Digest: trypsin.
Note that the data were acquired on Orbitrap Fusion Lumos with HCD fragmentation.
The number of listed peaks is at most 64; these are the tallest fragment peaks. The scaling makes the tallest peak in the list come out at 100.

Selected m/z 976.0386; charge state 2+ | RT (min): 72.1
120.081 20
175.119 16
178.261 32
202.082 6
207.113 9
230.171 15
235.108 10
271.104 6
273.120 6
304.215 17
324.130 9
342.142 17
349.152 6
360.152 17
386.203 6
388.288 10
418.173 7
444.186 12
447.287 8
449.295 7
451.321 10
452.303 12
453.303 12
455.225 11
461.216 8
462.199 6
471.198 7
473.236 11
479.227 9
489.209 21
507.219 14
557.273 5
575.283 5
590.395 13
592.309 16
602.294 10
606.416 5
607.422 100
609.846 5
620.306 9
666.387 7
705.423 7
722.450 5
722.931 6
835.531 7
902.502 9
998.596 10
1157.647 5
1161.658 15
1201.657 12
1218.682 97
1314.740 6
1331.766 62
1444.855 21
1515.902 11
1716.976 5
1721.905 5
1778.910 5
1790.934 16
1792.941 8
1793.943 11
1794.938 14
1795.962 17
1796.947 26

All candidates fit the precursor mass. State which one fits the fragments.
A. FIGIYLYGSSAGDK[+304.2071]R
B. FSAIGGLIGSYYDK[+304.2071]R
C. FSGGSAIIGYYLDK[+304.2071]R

Best fit: C
The counts of b and y ions that match are 4 for A, 6 for B and 19 for C.

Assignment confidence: 99%
Ions assigned:
Imm-F	120.08
y(1)	175.12
int(SGG)	202.08
a(2)	207.11
b(2)	235.11
int(GGSA)	273.12
b(4)	349.15
b(5)-H2O	418.17
a(6)	479.23
b(6)-H2O	489.21
b(6)	507.22
y(2)-NH3	590.40
a(7)	592.31
b(7)-H2O	602.29
y(2)	607.42
y(7)++	609.85
b(7)	620.31
y(8)++	666.39
y(3)-NH3	705.42
y(3)	722.45
y(9)++	722.93
y(4)	835.53
y(14)++	902.50
y(5)	998.60
y(6)	1161.66
y(7)-NH3	1201.66
y(7)	1218.68
y(8)-NH3	1314.74
y(8)	1331.77
y(9)	1444.86
y(10)	1515.90
y(13)	1716.98